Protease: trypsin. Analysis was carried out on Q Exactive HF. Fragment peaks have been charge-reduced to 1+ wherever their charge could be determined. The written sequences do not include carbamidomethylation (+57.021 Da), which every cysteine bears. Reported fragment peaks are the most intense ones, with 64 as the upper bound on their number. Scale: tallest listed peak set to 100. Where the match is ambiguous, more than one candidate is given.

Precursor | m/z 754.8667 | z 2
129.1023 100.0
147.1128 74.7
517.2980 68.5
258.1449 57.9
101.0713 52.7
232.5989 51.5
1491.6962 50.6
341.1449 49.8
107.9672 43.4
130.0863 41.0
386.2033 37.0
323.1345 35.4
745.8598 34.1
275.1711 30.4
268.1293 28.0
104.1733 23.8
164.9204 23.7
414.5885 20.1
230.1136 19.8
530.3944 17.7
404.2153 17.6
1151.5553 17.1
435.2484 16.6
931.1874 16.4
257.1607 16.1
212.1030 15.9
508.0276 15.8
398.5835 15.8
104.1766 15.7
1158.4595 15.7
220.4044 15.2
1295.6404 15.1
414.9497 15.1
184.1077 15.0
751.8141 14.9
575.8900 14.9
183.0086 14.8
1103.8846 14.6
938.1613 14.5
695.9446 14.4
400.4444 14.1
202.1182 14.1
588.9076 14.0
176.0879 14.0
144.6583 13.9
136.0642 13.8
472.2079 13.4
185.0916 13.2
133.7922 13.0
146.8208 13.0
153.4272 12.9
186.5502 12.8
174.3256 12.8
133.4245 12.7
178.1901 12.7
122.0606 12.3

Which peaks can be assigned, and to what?
a1+ = 101.0713, y1-H2O+ = 129.1023, y1-NH3+ = 130.0863, y1+ = 147.1128, a2+ = 202.1182, b2-H2O+ = 212.1030, b2+ = 230.1136, y2-H2O+ = 257.1607, y2-NH3+ = 258.1449, y2+ = 275.1711, b3-NH3+ = 341.1449, y3-H2O+ = 386.2033, y3+ = 404.2153, y4+ = 517.2980, precursor-H2O++ = 745.8598, y9+ = 1151.5553

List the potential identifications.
{"QTQM(ox)ETEKLEQK": "99%"}

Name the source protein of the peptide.
Presequence protease, mitochondrial (Pitrm1, Q8K411), residues 514 to 525.

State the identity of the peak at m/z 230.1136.
mz=230.1136; ion=b2+; description=the first 2 residues (QT), charge 1+